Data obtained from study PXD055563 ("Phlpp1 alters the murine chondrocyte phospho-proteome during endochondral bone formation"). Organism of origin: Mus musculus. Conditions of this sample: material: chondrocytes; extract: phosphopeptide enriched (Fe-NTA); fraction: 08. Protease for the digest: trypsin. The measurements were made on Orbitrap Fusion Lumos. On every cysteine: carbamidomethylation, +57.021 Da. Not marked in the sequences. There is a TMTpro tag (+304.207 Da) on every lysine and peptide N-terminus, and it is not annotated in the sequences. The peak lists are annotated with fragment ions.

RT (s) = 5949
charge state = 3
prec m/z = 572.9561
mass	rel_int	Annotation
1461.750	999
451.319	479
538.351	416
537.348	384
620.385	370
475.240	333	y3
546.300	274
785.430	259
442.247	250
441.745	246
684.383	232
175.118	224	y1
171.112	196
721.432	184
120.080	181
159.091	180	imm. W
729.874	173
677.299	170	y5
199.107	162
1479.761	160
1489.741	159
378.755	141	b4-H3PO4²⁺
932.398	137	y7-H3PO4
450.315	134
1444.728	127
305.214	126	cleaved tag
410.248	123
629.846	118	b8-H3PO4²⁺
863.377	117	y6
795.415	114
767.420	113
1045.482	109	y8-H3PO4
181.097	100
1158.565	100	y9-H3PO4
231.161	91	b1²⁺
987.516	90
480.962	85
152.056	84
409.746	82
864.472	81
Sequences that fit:
1) RLLS[Phospho]WSDNWR, 99%
PTMs: phosphorylation on S4 | Theoretical neutral mass: 1715.8469 Da | Precursor error: -0.3 ppm | Organism: Mus musculus | Order taken from the database: L2-S4, S6-D7, N8-W9